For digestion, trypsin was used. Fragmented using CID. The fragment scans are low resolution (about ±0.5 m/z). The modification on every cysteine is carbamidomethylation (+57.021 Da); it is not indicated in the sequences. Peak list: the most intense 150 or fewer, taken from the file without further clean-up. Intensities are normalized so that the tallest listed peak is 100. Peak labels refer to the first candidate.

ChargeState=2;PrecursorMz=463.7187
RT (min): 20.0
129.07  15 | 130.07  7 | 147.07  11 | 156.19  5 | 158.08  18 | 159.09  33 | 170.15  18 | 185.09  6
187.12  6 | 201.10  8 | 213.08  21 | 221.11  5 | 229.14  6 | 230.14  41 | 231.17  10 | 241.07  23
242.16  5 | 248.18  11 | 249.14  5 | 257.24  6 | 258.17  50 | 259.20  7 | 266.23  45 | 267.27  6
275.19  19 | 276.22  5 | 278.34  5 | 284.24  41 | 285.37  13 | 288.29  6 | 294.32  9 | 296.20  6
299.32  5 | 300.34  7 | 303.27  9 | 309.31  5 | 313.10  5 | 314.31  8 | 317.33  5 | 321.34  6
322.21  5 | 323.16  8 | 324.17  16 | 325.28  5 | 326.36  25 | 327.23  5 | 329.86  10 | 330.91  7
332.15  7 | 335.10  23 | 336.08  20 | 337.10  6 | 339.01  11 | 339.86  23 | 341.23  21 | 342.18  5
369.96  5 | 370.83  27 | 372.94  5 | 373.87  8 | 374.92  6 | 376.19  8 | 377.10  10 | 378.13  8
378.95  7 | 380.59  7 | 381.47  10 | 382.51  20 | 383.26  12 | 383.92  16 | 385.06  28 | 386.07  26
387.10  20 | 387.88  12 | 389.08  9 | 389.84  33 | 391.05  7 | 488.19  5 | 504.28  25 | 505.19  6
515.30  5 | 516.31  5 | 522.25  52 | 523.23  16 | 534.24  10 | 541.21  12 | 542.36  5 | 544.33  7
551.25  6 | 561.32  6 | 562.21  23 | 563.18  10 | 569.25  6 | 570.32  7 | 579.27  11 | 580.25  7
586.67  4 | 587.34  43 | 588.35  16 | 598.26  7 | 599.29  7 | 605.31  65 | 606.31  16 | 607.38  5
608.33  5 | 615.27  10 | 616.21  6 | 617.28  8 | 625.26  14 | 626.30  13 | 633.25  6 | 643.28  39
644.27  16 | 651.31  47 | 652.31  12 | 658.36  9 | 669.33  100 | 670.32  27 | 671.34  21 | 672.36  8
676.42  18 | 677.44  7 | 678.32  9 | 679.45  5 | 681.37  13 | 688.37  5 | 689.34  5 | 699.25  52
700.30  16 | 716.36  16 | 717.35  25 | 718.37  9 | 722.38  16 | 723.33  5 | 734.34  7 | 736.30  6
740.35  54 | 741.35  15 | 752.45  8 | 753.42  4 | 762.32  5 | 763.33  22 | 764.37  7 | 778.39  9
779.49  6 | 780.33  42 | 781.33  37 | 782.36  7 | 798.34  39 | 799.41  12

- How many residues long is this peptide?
  7 residues in total.

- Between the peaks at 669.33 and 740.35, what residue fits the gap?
  A difference of 71.02 is observed; it matches alanine (A), residue mass 71.04.

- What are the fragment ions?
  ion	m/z
y1 +K	147.07
y2 +H	284.24
y4 +TH	522.25
y5 +M[Oxidation]	669.33
y6 +A	740.35
y6++	370.83
b2 +WA	258.17
b5 +M[Oxidation]TH	643.28
b6 +H	780.33
y1-H2O	129.07
y2-H2O	266.23
y4-H2O	504.28
y6-H2O	722.38
b4-H2O	488.19
b5-H2O	625.26
b6-H2O	762.32
a2	230.14
a3	377.10
y4 13C	523.23
b5 13C	644.27
y5 13C	670.32
y6 13C	741.35

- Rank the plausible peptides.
  WAM[Oxidation]THHK - 0.98

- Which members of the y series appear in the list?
  y1, y2, y4, y5 and y6.